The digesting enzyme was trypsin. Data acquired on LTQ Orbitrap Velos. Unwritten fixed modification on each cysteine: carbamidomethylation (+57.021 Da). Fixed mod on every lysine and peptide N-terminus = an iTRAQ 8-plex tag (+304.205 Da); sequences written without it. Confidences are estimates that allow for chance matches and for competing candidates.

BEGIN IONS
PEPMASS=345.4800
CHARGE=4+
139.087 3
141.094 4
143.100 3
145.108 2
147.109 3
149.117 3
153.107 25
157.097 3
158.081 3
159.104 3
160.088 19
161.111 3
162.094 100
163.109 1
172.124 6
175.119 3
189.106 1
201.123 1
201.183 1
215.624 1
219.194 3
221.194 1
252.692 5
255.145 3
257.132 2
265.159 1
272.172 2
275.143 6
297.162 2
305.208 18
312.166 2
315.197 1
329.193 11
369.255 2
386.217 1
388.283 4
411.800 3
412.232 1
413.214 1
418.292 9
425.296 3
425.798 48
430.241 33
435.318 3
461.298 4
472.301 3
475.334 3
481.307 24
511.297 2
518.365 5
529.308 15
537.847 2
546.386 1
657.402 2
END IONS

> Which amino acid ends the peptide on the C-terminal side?
R (arginine).

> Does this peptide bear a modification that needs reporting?
No.

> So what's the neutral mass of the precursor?
The neutral mass is 1377.891 Da, from (m/z − 1.00728) × 4.

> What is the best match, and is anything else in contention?
#1 IKVTGPR	0.99

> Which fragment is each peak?
175.12: y_1; 215.62: y_4²⁺; 255.15: y_2-NH3; 265.16: y_5²⁺; 272.17: y_2; 312.17: y_3-NH3; 329.19: y_3; 412.23: y_4-H2O; 413.21: y_4-NH3; 418.29: b_1; 425.80: b_2²⁺; 430.24: y_4; 472.30: y_6-H2O²⁺; 475.33: b_3²⁺; 481.31: y_6²⁺; 511.30: y_5-H2O; 529.31: y_5